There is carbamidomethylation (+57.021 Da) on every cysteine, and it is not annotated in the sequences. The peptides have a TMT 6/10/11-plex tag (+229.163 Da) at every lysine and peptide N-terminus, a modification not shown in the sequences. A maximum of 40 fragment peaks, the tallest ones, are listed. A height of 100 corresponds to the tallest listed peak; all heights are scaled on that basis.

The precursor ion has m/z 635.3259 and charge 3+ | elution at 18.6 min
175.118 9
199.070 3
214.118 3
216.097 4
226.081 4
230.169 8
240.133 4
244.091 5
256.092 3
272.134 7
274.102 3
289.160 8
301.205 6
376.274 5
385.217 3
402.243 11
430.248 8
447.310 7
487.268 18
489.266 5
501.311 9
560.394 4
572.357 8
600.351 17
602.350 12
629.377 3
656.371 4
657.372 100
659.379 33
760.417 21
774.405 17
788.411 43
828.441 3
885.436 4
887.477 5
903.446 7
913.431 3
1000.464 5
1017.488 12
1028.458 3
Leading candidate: AEGLGMVNEDGTVINR (prob. 99%)
Modifications: only the fixed ones | Chemical formula: C76[13C]4H135N22[15N]O28S | Calculated mass: 1902.9672 Da | Explained intensity: 88% | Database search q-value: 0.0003 | Order not fixed by the main ion series: G11-T12
Annotation: 175.12 [y1], 289.16 [y2], 402.24 [y3], 501.31 [y4], 659.38 [y6], 774.41 [y7], 903.45 [y8], 1017.49 [y9], 301.21 [b1], 430.25 [b2], 487.27 [b3], 600.35 [b4], 657.37 [b5], 788.41 [b6], 887.48 [b7], 272.13 [y2-NH3], 385.22 [y3-NH3], 885.44 [y8-H2O], 1000.46 [y9-NH3], 572.36 [a4], 629.38 [a5], 760.42 [a6], 214.12 [int VN], 216.10 [int NE-CO], 226.08 [int NE-H2O], 244.09 [int NE], 256.09 [int DGT-H2O], 274.10 [int DGT], 230.17 [intact tag]

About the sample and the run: The digesting enzyme was trypsin. Fragmentation | HCD.